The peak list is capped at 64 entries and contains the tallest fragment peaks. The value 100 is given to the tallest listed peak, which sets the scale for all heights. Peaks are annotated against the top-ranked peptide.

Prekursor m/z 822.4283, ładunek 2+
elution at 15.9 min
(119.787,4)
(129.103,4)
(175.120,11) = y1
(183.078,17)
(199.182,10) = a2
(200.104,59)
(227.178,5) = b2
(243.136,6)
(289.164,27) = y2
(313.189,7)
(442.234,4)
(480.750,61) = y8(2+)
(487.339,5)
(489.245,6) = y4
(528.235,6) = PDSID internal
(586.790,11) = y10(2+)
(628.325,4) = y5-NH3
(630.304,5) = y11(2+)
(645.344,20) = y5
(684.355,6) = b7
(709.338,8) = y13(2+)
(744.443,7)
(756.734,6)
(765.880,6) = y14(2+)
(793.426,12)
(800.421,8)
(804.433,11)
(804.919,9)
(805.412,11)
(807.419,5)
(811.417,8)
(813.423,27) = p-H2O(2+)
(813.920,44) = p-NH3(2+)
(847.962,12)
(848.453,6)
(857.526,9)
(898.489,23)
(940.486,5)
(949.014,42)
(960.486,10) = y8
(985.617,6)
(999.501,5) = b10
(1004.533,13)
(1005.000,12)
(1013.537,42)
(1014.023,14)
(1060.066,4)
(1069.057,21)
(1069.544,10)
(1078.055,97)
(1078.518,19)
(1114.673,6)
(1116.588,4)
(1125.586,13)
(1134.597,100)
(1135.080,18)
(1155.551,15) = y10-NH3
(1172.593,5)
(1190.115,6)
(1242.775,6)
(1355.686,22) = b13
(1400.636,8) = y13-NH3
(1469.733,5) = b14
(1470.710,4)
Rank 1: ILGTSPDSIDRAENR (0.99)
Mods: none | Molecular formula: C67H114N22O26 | Calculated mass: 1642.8275 Da | Mass error: +8.9 ppm | Matched intensity: 32% | Bonds covered: 9 of 14 | Protein match: Carbamoyl phosphate synthase large chain (carB, A0A4P6HKI8) | Measured neutral mass: 1642.842 Da | Residues whose order the peaks leave open: G3-T4, P6-D7, S8-D10, A12-E13

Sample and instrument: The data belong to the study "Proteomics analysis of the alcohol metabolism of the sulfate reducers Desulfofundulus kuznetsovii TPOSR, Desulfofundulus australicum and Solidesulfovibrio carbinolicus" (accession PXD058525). Recorded for this sample: material: cells; genotype: wild type; treatment: electron donor: ethanol; dose: 20 mM; medium: sulfate basal medium with cobalt and vitamin B12; time: mid-exponential phase. The peptides result from digestion with trypsin. MS instrument: Orbitrap Exploris 480 | fragmentation: HCD.